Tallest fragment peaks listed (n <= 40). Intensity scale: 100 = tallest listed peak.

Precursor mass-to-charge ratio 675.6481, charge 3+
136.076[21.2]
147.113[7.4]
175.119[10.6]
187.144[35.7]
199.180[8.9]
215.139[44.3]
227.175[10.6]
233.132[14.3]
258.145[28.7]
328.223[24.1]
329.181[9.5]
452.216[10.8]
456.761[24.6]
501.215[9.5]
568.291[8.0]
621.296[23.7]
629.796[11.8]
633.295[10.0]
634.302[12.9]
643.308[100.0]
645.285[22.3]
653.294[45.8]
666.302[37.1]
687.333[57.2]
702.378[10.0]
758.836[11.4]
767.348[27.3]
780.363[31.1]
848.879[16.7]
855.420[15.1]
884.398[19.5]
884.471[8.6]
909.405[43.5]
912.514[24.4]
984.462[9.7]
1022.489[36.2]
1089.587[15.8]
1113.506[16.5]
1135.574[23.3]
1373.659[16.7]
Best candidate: SGLAYC[Carbamidomethyl]PNDYHQLFSPR - high
Chemical formula: C90H129N25O27S; Monoisotopic mass: 2023.9210 Da; Error: +0.7 ppm; Intensity explained: 26%; Bond coverage: 6 of 16; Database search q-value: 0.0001; Protein match: Leupaxin (LPXN, O60711); Organism: Homo sapiens; Measured neutral mass: 2023.922 Da
Peak identities:
136.076[21.2] "Imm-Y"
147.113[7.4] "?"
175.119[10.6] "y1"
187.144[35.7] "?"
199.180[8.9] "?"
215.139[44.3] "?"
227.175[10.6] "?"
233.132[14.3] "?"
258.145[28.7] "b3"
328.223[24.1] "?"
329.181[9.5] "b4"
452.216[10.8] "?"
456.761[24.6] "?"
501.215[9.5] "?"
568.291[8.0] "?"
621.296[23.7] "?"
629.796[11.8] "y10-H2O²⁺"
633.295[10.0] "?"
634.302[12.9] "?"
643.308[100.0] "?"
645.285[22.3] "?"
653.294[45.8] "?"
666.302[37.1] "?"
687.333[57.2] "y11²⁺"
702.378[10.0] "?"
758.836[11.4] "y12-NH3²⁺"
767.348[27.3] "y12²⁺"
780.363[31.1] "?"
848.879[16.7] "y13²⁺"
855.420[15.1] "?"
884.398[19.5] "y14²⁺"
884.471[8.6] "y7"
909.405[43.5] "?"
912.514[24.4] "?"
984.462[9.7] "?"
1022.489[36.2] "?"
1089.587[15.8] "?"
1113.506[16.5] "?"
1135.574[23.3] "?"
1373.659[16.7] "y11"

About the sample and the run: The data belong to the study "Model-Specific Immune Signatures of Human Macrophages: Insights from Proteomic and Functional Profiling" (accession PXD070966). Sample from Homo sapiens. Sample details: material: PBMC-derived macrophages; treatment: untreated; time: 48 h; medium: RPMI-1640 with 5% human serum and M-CSF. Proteins were subjected to digestion with trypsin. The spectra come from Orbitrap Exploris 480, and fragmentation was by HCD.